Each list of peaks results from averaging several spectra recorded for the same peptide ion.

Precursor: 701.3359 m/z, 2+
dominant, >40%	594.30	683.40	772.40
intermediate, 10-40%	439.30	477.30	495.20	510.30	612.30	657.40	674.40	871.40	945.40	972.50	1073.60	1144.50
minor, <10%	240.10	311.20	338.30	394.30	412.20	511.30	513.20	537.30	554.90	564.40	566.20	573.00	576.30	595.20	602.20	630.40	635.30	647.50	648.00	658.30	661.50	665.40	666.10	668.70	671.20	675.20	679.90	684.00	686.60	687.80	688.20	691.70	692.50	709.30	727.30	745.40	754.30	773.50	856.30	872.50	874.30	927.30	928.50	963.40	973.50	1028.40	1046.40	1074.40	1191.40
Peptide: EQATTVDFATYR, probability 99%
Molecular formula: C61H92N16O22 | Monoisotopic mass: 1400.6572 Da | Explained intensity: 56% | Organism: Schizosaccharomyces pombe | Residues whose order the peaks leave open: E1-Q2, Y11-R12
Fragment ions:
338.30	y2
439.30	y3
510.30	y4
657.40	y5
772.40	y6
871.40	y7
972.50	y8
1073.60	y9
1144.50	y10
573.00	y10(2+)
630.40	b6
745.40	b7
963.40	b9
754.30	y6-H2O
240.10	b2-H2O
311.20	b3-H2O
412.20	b4-H2O
513.20	b5-H2O
612.30	b6-H2O
727.30	b7-H2O
874.30	b8-H2O
945.40	b9-H2O
511.30	y4 M+1
658.30	y5 M+1
773.50	y6 M+1
872.50	y7 M+1
973.50	y8 M+1
1074.40	y9 M+1

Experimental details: The sample was sourced from Schizosaccharomyces pombe. Fragmentation technique: CID. Expect fragment mass errors of up to 0.5 m/z.